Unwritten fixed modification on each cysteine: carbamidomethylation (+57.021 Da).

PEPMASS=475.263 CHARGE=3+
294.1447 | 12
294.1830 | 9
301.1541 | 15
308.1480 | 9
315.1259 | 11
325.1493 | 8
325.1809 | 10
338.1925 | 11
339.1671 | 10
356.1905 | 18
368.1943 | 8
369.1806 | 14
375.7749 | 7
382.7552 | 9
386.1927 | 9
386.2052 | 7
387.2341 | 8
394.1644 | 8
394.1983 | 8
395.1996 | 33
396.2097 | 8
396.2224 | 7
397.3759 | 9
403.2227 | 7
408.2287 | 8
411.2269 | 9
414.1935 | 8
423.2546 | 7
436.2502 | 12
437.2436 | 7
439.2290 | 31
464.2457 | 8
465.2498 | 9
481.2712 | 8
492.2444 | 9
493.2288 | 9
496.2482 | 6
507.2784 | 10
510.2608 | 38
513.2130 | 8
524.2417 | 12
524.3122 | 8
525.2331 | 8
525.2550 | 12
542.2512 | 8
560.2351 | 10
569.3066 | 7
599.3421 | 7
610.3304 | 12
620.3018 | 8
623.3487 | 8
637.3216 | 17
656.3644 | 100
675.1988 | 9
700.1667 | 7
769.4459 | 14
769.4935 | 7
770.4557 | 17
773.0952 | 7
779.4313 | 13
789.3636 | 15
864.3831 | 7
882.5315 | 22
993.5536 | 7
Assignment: QNLGELIGT[Dehydrated]LNAAK 35%; or something else 65%
Fragment annotation: 403.22 is y4, 599.34 is y6 +T[Dehydrated]L, 656.36 is y7 +G, 769.45 is y8 +I, 882.53 is y9 +L, 356.19 is b3 +QNL, 542.25 is b5 +GE, 386.19 is y4-17, 993.55 is y10-18, 339.17 is b3-17, 395.20 is b4-18, 524.24 is b5-18, 637.32 is b6-18, 414.19 is internal-NLGE

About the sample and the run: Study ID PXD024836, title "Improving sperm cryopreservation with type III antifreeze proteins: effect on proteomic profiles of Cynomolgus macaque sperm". Sample details: organism: Macaca fascicularis; material: sperm. Digestion was done with trypsin. Instrument used: timsTOF Pro.